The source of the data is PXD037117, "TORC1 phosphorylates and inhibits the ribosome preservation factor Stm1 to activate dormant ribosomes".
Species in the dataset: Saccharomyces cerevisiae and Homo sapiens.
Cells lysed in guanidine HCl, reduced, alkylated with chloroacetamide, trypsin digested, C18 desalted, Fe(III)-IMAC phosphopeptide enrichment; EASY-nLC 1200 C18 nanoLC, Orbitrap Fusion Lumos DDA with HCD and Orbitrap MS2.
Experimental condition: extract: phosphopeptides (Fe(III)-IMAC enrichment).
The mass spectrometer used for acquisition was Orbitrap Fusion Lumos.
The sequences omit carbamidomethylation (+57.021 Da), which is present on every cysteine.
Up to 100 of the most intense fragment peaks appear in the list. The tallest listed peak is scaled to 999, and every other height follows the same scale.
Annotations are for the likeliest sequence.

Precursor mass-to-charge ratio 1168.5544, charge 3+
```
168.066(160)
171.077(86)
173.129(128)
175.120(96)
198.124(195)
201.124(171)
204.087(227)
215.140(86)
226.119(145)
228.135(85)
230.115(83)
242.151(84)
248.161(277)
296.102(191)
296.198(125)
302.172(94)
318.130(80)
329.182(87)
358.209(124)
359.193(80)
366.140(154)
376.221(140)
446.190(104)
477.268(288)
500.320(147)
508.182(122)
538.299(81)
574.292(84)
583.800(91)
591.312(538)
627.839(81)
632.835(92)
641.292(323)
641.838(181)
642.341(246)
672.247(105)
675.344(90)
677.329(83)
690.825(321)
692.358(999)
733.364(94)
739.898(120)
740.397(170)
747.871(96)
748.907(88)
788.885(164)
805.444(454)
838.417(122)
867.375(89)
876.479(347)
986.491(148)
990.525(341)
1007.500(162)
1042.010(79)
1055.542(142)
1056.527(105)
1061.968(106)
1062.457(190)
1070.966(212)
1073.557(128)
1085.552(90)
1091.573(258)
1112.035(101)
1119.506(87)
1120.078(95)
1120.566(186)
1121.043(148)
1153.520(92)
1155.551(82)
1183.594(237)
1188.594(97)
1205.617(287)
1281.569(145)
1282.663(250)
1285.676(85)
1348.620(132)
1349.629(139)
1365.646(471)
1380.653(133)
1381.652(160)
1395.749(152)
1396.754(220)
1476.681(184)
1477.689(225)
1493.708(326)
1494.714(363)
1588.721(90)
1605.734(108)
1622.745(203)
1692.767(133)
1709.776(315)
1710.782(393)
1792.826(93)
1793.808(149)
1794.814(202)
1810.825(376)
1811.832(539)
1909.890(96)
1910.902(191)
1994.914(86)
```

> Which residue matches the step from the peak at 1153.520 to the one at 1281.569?
The observed gap, 128.049, agrees with the residue mass of glutamine (Q), 128.059.

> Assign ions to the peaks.
248.161 [y2] | 376.221 [y3] | 477.268 [y4] | 591.312 [y5] | 692.358 [y6] | 805.444 [y7] | 876.479 [y8] | 990.525 [y9] | 1091.573 [y10] | 1205.617 [y11] | 1365.646 [y12] | 1622.745 [y14] | 1709.776 [y15] | 1810.825 [y16] | 1909.890 [y17] | 296.102 [b2] | 508.182 [b4] | 1153.520 [b10] | 1281.569 [b11] | 641.292 [b11 2+] | 1380.653 [b12] | 690.825 [b12 2+] | 358.209 [y3-H2O] | 359.193 [y3-NH3] | 574.292 [y5-NH3] | 1073.557 [y10-H2O] | 1188.594 [y11-NH3] | 1348.620 [y12-NH3] | 1605.734 [y14-NH3] | 1692.767 [y15-NH3] | 1792.826 [y16-H2O] | 1793.808 [y16-NH3] | 198.124 [b2-H3PO4] | 538.299 [b5-H3PO4] | 1055.542 [b10-H3PO4] | 1183.594 [b11-H3PO4] | 1282.663 [b12-H3PO4] | 641.838 [b12-H3PO4 2+] | 1395.749 [b13-H3PO4] | 748.907 [b14-H3PO4 2+] | 788.885 [b14-H2O 2+] | 838.417 [b15-H2O 2+] | 173.129 [int SL-CO] | 201.124 [int SL] | 215.140 [int IT] | 228.135 [int QV] | 230.115 [int TQ] | 242.151 [int LQ] | 302.172 [int TVT] | 318.130 [int TES] | 329.182 [int SLQ] | 446.190 [int TSEQ] | 642.341 [b12-H3PO4 2+ 13C] | 1349.629 [y12-NH3 13C] | 1381.652 [b12 13C] | 1396.754 [b13-H3PO4 13C] | 1710.782 [y15 13C] | 1794.814 [y16-NH3 13C] | 1811.832 [y16 13C] | 1910.902 [y17 13C]

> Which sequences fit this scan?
{"KS[Phospho]PDKTESSLQVITVTSEQCNTNALTNTQTK": "very likely"}

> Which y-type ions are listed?
y2, y3, y4, y5, y6, y7, y8, y9, y10, y11, y12, y14, y15, y16 and y17.

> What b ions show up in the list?
b2, b4, b10, b11 and b12.

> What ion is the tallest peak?
Identity of m/z 692.358: y6 - the last 6 residues (TNTQTK), charge 1+.